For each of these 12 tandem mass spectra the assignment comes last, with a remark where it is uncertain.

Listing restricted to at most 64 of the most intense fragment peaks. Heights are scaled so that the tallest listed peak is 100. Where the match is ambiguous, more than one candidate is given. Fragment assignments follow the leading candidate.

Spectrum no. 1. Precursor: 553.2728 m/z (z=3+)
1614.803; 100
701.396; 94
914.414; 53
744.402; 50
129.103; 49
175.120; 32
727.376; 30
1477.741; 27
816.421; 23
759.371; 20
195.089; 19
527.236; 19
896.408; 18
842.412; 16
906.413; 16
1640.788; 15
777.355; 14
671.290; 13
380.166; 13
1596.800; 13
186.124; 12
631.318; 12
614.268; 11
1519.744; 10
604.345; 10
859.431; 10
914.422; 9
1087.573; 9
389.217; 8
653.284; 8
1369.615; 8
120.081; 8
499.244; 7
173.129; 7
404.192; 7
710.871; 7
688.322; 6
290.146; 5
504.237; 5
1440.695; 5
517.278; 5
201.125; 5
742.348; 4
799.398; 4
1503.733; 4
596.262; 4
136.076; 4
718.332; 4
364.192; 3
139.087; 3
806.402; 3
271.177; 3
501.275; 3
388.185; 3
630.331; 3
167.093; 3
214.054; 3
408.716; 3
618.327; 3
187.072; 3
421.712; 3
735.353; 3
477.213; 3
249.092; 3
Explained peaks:
- immonium F, 120.081
- a2+, 167.093
- y1+, 175.120
- b2+, 195.089
- y2+, 290.146
- y6-NH3++, 364.192
- b5+, 380.166
- int(SGKD), 388.185
- y3+, 389.217
- a6+, 499.244
- b6+, 527.236
- b7-H2O+, 596.262
- b7+, 614.268
- y5-NH3+, 630.331
- y11-NH3++, 631.318
- b8-H2O+, 653.284
- b8+, 671.290
- y6-NH3+, 727.376
- b15++, 742.348
- y6+, 744.402
- b9+, 799.398
- y7-NH3+, 842.412
- y7+, 859.431
- b10-H2O+, 896.408
- b10+, 914.414
- y15-NH3+, 1503.733
Ranked matches:
1) HGGGAFSGKDPSK(+43.01)VDR: moderate, 70%
2) HGGGAFSGK(+43.01)DPSKVDR: very low, 20%

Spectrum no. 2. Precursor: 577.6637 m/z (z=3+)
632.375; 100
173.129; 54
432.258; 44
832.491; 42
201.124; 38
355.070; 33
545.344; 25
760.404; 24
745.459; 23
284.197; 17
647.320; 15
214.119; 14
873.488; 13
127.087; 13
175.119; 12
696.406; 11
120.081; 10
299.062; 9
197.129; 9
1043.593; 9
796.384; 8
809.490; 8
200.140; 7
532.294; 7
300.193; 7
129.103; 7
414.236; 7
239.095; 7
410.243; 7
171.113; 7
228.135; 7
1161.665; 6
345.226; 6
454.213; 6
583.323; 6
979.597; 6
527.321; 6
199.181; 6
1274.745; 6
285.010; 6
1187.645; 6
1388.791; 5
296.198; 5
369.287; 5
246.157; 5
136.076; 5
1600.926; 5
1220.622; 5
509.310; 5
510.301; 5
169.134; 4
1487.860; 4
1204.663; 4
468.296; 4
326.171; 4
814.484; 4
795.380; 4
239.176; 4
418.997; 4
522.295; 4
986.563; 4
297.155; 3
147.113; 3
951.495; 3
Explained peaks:
- int(LG), 171.113
- a2+, 173.129
- y1+, 175.119
- int(NL-CO), 200.140
- b2+, 201.124
- int(VN), 214.119
- int(NL), 228.135
- y2+, 246.157
- b3+, 300.193
- y3+, 345.226
- b4+, 414.236
- y4+, 432.258
- b5-H2O+, 509.310
- b5+, 527.321
- y5+, 545.344
- y6+, 632.375
- y7+, 745.459
- y8-H2O+, 814.484
- y8+, 832.491
- y9-NH3+, 986.563
- y12-NH3+, 1187.645
- y12+, 1204.663
Ranked matches:
1) SLVNLGGSK(+43.01)SISISVAR: high, 90%
Mods: carbamylation on K9; Calculated monoisotopic mass: 1729.9686 Da; Mass error: +0.4 ppm; Protein match: Keratin, type II cytoskeletal 1 (KRT1, P04264); Order not shown by the fragments: S1-L2, G6-K9

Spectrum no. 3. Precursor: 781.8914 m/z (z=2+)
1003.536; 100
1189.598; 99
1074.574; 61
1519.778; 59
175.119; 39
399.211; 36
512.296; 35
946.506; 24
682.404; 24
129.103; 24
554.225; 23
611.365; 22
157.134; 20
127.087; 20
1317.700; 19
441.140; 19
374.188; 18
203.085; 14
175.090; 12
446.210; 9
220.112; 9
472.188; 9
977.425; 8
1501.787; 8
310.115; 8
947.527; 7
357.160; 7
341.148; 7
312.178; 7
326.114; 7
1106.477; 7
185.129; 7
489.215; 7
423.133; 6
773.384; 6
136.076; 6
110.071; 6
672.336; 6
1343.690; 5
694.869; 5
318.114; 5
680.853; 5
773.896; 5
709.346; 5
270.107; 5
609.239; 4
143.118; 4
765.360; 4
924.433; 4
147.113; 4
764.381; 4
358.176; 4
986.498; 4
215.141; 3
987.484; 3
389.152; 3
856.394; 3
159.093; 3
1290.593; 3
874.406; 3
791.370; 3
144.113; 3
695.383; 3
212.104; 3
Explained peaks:
- immonium H, 110.071
- immonium Y, 136.076
- a2+, 175.090
- y1+, 175.119
- b2+, 203.085
- y2+, 312.178
- b3-NH3+, 357.160
- int(AK(+43.01)D), 358.176
- b3+, 374.188
- y3+, 399.211
- b4-NH3+, 472.188
- b4+, 489.215
- y4+, 512.296
- y5+, 611.365
- y12-NH3++, 672.336
- y12++, 680.853
- y6+, 682.404
- prec-NH3++, 773.384
- y8+, 946.506
- y9-NH3+, 986.498
- y9+, 1003.536
- y10+, 1074.574
- y11+, 1189.598
- y12-NH3+, 1343.690
Ranked matches:
1) MAK(+43.01)DAGYTAVISHR: high, 90%
Mods: carbamylation on K3; Calculated monoisotopic mass: 1561.7671 Da; Mass error: +0.7 ppm; Order not shown by the fragments: M1-A2, Y7-T8

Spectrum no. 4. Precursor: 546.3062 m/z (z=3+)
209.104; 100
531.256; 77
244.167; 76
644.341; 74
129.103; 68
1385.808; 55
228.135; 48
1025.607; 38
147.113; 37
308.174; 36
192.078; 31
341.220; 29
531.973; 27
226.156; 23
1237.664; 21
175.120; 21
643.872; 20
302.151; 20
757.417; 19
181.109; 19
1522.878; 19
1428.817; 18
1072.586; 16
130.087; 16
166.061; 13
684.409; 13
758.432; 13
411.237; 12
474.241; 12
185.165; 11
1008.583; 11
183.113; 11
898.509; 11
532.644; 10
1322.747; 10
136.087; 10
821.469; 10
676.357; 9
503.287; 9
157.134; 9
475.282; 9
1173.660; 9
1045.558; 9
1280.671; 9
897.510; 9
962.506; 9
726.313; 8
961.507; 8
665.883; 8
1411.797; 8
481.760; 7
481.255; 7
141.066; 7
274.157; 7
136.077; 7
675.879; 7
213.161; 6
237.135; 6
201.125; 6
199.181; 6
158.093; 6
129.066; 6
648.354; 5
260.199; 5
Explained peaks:
- y1-H2O+, 129.103
- y1-NH3+, 130.087
- y1+, 147.113
- a2+, 181.109
- b2+, 209.104
- y2-H2O+, 226.156
- int(GGL), 228.135
- y2+, 244.167
- b3+, 308.174
- y8++, 411.237
- y7+, 684.409
- y8+, 821.469
- y10+, 1045.558
- b12+, 1280.671
- y13-NH3+, 1411.797
- y13+, 1428.817
Ranked matches:
1) AHVIK(+43.01)SHHNVGGLPK: moderate, 70%

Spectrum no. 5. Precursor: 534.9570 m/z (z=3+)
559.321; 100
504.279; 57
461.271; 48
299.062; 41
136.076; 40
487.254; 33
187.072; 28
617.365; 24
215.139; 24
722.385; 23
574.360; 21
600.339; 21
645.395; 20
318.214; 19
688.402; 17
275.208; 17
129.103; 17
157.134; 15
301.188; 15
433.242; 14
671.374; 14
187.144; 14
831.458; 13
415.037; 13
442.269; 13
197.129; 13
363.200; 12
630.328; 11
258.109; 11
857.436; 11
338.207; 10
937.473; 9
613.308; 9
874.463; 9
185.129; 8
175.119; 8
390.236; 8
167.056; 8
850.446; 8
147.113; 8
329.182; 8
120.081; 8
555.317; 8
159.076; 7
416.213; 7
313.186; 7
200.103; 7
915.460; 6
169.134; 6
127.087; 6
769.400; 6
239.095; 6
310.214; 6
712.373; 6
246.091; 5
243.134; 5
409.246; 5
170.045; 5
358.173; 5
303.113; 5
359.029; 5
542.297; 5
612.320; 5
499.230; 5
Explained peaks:
- y1-H2O+, 129.103
- y1+, 147.113
- a2+, 187.144
- b2-H2O+, 197.129
- b2+, 215.139
- int(GEA), 258.109
- y2-NH3+, 301.188
- int(NMG), 303.113
- b3-H2O+, 310.214
- y2+, 318.214
- int(TLN), 329.182
- int(ADK(+43.01)), 358.173
- y3-NH3+, 416.213
- y3+, 433.242
- b4+, 442.269
- y4-NH3+, 487.254
- y4+, 504.279
- y5-NH3+, 600.339
- b6-H2O+, 612.320
- b6-NH3+, 613.308
- y5+, 617.365
- b6+, 630.328
- y6-NH3+, 671.374
- y6+, 688.402
- b7-NH3+, 712.373
- b8-NH3+, 769.400
- y8-NH3+, 857.436
- y8+, 874.463
- b9+, 915.460
Ranked matches:
1) ITLNMGVGEAIADK(+43.01)K: high, 90%
Mods: carbamylation on K14; Calculated monoisotopic mass: 1601.8447 Da; Mass error: +2.8 ppm; Protein match: Large ribosomal subunit protein uL5 (rplE, A0A0M7J699); Order not shown by the fragments: I1-T2, L3-N4, M5-G6, G8-E9

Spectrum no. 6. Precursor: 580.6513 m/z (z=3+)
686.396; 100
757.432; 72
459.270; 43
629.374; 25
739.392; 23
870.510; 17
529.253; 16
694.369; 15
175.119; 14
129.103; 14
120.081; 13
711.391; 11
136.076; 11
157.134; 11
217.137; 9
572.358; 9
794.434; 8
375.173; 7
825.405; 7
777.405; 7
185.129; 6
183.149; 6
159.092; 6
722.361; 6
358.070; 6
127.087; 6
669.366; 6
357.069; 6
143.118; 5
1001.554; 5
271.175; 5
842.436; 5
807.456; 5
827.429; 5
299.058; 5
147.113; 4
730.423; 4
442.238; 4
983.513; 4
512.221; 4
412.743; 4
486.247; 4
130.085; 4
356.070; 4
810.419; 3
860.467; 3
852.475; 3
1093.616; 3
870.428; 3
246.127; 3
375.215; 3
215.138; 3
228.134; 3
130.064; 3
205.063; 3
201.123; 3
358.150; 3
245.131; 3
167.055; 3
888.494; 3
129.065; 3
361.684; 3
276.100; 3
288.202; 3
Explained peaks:
- int(AG), 129.065
- immonium Y, 136.076
- int(LA-CO), 157.134
- y1+, 175.119
- int(LA), 185.129
- int(IM-CO), 217.137
- int(NI), 228.134
- int(IM), 245.131
- y2-NH3+, 271.175
- y2+, 288.202
- b3+, 358.150
- b6-NH3++, 361.684
- y4-NH3+, 442.238
- y4+, 459.270
- b4-NH3+, 512.221
- b4+, 529.253
- y5+, 572.358
- y6+, 629.374
- y7-NH3+, 669.366
- y7+, 686.396
- a6+, 711.391
- b6-NH3+, 722.361
- b6+, 739.392
- y8+, 757.432
- a7+, 842.436
- b7+, 870.428
- y9+, 870.510
- b8+, 983.513
- y10+, 1001.554
Ranked matches:
1) GYHK(+43.01)PIMLAGGIGNIR: high, 90%
Mods: carbamylation on K4; Calculated monoisotopic mass: 1738.9301 Da; Mass error: +1.1 ppm; Order not shown by the fragments: G1-H3, P5-I6, G13-N14

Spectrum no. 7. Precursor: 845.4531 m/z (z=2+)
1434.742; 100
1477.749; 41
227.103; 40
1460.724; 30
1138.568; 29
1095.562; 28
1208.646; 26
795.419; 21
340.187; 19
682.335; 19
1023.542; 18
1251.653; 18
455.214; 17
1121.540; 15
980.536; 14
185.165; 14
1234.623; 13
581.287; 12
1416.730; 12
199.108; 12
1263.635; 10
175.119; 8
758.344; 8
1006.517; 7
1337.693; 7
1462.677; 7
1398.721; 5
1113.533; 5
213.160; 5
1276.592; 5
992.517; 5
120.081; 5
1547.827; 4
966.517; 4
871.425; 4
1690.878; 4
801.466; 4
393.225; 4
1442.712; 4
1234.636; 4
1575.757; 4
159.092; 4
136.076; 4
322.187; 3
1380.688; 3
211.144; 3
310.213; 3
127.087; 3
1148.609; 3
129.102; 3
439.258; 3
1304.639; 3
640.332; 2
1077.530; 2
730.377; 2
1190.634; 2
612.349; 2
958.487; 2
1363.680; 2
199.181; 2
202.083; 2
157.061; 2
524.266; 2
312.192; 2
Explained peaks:
- immonium F, 120.081
- y1+, 175.119
- a2+, 185.165
- b2+, 213.160
- b3+, 310.213
- y2+, 322.187
- int(LPE), 340.187
- y3+, 393.225
- b4+, 439.258
- y12-NH3++, 682.335
- y13-H2O++, 730.377
- y9-H2O+, 1006.517
- y10-NH3+, 1121.540
- y10+, 1138.568
- y11-NH3+, 1234.623
- y11+, 1251.653
- y12-NH3+, 1363.680
- y12+, 1380.688
- y13-NH3+, 1460.724
- y13+, 1477.749
Ranked matches:
1) VLPELNGKLT(+27.99)GM(+15.99)AFR: moderate, 65%
2) VLPELNGK(+27.99)LTGM(+15.99)AFR: very low, 20%

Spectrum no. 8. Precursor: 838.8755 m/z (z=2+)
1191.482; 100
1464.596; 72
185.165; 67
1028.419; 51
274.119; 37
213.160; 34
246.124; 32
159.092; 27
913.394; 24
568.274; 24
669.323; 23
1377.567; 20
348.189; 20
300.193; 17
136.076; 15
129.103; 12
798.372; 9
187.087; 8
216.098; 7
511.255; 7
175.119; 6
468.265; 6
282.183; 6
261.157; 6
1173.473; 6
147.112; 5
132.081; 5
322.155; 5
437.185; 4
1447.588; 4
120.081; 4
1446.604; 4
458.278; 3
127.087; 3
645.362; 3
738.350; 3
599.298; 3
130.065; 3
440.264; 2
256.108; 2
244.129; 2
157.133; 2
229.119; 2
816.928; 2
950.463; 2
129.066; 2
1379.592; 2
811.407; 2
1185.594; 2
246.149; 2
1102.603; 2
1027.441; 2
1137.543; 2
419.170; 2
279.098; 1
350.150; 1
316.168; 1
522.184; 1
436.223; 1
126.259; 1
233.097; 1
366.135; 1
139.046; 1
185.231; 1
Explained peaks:
- y1-H2O+, 129.103
- immonium Y, 136.076
- y1+, 147.112
- immonium W, 159.092
- a2+, 185.165
- b2+, 213.160
- y2-NH3+, 244.129
- int(SW-CO), 246.124
- int(SW-H2O), 256.108
- y2+, 261.157
- int(SW), 274.119
- int(YD), 279.098
- b3-H2O+, 282.183
- b3+, 300.193
- int(WY-CO), 322.155
- y3+, 348.189
- int(WY), 350.150
- int(SWY-H2O), 419.170
- int(SWY), 437.185
- b4-H2O+, 468.265
- y4+, 511.255
- y5+, 568.274
- y6+, 669.323
- y7+, 798.372
- y8+, 913.394
- y9+, 1028.419
- y10-H2O+, 1173.473
- y10+, 1191.482
- y11+, 1377.567
- y12+, 1464.596
Ranked matches:
1) LVSWYDN(+0.98)ETGYSNK: very high, 99%
Mods: deamidation on N7; Calculated monoisotopic mass: 1675.7366 Da; Mass error: -0.1 ppm; Order not shown by the fragments: L1-V2

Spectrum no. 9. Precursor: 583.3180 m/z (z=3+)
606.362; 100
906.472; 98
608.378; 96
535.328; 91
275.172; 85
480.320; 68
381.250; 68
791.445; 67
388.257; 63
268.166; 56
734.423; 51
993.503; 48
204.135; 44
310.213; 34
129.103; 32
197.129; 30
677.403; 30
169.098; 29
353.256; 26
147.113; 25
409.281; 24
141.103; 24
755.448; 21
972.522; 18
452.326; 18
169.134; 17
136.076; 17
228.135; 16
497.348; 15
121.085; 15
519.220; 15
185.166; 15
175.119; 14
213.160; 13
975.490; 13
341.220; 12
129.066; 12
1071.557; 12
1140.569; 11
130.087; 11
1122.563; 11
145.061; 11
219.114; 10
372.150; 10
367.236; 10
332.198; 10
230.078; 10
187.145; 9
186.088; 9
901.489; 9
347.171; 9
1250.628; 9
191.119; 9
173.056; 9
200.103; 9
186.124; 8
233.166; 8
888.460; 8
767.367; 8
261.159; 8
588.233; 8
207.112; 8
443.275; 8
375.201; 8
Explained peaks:
- int(GA), 129.066
- y1-H2O+, 129.103
- y1-NH3+, 130.087
- a2+, 141.103
- int(N(+0.98)G-CO), 145.061
- y1+, 147.113
- b2+, 169.098
- int(PV-CO), 169.134
- int(N(+0.98)G), 173.056
- int(VI-CO), 185.166
- int(GGA), 186.088
- y2-H2O+, 186.124
- int(AF-CO), 191.119
- int(PV), 197.129
- int(GAA), 200.103
- y2+, 204.135
- int(VI), 213.160
- int(AF), 219.114
- int(VQ), 228.135
- int(N(+0.98)GG), 230.078
- int(FI-CO), 233.166
- int(FI), 261.159
- b3+, 268.166
- y3+, 275.172
- int(PVI), 310.213
- int(AFI), 332.198
- int(IVQ), 341.220
- int(GAAF), 347.171
- a4+, 353.256
- int(VQF), 375.201
- b4+, 381.250
- y4+, 388.257
- int(PVIV), 409.281
- a5+, 452.326
- b5+, 480.320
- y5+, 535.328
- y6+, 606.362
- b6+, 608.378
- y7+, 677.403
- y8+, 734.423
- b7+, 755.448
- y9+, 791.445
- y10+, 906.472
- y11-H2O+, 975.490
- y11+, 993.503
- b11+, 1071.557
- y12-H2O+, 1122.563
- y12+, 1140.569
- y13-H2O+, 1250.628
Ranked matches:
1) APVIVQFSN(+0.98)GGAAFIAGK: very high, 99%
Mods: deamidation on N9; Calculated monoisotopic mass: 1746.9305 Da; Mass error: +1.0 ppm; Order not shown by the fragments: A1-P2

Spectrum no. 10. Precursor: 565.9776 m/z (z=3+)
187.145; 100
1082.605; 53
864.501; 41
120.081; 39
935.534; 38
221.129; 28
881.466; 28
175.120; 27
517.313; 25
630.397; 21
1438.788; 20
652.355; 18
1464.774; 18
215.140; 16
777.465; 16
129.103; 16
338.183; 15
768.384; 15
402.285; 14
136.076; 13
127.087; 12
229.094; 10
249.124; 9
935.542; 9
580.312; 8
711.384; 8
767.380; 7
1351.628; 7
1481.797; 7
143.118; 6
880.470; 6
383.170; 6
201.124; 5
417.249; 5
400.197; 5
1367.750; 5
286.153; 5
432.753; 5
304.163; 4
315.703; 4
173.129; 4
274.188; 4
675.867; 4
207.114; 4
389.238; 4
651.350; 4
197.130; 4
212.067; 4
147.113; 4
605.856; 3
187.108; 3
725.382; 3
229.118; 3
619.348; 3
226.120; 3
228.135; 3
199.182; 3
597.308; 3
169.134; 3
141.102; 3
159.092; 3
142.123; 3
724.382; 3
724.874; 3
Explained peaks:
- immonium F, 120.081
- y1+, 175.120
- a2+, 187.145
- b2-H2O+, 197.130
- int(ID-CO), 201.124
- b2+, 215.140
- int(LN), 228.135
- int(NN), 229.094
- int(ID), 229.118
- y2+, 274.188
- int(NK(+43.01)), 286.153
- y5++, 315.703
- y6++, 389.238
- int(NNK(+43.01)), 400.197
- y3+, 402.285
- y7++, 432.753
- y4+, 517.313
- b5-NH3+, 597.308
- y5+, 630.397
- y11-NH3++, 675.867
- y6+, 777.465
- y7+, 864.501
- y8+, 935.534
- y9+, 1082.605
- y11+, 1367.750
- y12-NH3+, 1464.774
- y12+, 1481.797
Ranked matches:
1) TLNNK(+43.01)FASFIDKVR: high, 85%
Mods: carbamylation on K5; Calculated monoisotopic mass: 1694.9104 Da; Mass error: +0.3 ppm; Order not shown by the fragments: T1-L2, N4-K5

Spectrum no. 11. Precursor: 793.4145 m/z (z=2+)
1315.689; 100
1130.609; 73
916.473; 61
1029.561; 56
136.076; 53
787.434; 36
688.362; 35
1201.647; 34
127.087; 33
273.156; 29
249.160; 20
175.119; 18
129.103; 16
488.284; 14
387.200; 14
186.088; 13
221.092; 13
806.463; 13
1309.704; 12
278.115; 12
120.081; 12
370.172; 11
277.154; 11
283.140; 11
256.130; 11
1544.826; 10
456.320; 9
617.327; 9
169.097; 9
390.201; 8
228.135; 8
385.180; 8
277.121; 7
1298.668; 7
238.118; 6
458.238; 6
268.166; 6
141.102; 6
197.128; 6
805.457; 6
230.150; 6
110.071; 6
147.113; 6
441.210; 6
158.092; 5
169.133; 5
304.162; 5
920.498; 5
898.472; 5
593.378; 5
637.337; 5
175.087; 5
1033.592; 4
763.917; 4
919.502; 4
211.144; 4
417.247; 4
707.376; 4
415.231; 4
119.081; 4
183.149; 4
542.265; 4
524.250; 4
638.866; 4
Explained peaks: nothing assigned
Ranked matches: none found

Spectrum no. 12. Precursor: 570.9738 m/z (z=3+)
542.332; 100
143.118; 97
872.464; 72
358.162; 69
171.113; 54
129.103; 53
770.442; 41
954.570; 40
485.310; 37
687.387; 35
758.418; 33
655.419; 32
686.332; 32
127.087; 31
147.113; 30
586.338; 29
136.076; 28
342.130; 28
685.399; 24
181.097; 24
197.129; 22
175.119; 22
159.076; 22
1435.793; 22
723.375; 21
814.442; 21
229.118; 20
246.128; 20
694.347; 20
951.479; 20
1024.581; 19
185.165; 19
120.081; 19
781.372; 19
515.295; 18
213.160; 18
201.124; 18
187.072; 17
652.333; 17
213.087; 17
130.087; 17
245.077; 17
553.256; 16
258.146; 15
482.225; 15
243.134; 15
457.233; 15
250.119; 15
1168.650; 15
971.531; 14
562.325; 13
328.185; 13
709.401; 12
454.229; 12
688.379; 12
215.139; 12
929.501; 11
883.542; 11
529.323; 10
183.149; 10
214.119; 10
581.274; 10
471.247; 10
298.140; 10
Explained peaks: nothing assigned
Ranked matches: no confident match

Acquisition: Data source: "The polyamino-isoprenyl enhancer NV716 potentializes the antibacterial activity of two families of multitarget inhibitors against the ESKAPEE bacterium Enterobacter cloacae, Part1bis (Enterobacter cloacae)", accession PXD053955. Material from Enterobacter cloacae was analysed. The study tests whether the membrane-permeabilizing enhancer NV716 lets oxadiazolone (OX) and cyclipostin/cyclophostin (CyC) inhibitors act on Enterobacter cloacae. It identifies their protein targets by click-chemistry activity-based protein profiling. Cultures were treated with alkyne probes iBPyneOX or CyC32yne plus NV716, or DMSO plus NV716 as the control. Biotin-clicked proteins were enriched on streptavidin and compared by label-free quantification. Cleavage enzyme: trypsin. For these measurements the instrument was Q Exactive Plus. Where isotope peaks gave a fragment's charge, it was converted to its singly charged m/z.